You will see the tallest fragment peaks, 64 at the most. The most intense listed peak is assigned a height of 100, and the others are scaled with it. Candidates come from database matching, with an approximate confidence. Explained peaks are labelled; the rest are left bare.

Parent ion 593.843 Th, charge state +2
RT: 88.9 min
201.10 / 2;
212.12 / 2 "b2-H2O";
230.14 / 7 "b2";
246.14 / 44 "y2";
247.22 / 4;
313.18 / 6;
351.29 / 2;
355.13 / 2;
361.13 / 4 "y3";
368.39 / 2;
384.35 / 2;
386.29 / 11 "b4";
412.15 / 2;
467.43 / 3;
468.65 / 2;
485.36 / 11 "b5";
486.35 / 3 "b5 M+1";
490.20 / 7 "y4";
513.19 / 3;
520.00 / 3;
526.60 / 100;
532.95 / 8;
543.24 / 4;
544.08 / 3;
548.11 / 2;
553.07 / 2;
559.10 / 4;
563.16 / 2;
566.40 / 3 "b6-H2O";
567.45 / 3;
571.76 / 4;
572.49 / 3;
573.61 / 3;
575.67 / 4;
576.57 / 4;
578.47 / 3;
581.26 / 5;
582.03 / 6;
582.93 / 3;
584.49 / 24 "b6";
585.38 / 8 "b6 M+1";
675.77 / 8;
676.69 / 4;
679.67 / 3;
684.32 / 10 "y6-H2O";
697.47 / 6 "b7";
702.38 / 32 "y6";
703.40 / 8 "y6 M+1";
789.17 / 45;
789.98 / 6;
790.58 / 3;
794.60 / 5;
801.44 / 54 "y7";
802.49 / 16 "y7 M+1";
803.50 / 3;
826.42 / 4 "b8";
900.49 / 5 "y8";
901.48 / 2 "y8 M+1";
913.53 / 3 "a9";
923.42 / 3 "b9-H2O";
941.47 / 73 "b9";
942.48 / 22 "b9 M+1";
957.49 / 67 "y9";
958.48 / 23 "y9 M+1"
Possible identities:
1) TKGVVVLEDAR: near certain, 99%
Mods: none
Monoisotopic mass: 1185.6717 Da
Share of listed intensity explained: 62%
Order taken from the database: T1-K2, A10-R11

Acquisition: Material from Lathyrus oleraceus was analysed. Sample conditions: strain: k-3358 (low responsive); material: root; treatment: Rhizobium leguminosarum bv. viciae RCAM 1026 + arbuscular mycorrhizal fungi; time: 4 weeks growth; medium: non-sterile soil. Protease used: trypsin. Recorded with CID fragmentation (instrument: LTQ Orbitrap). MS2 resolution: low (0.5 m/z tolerance).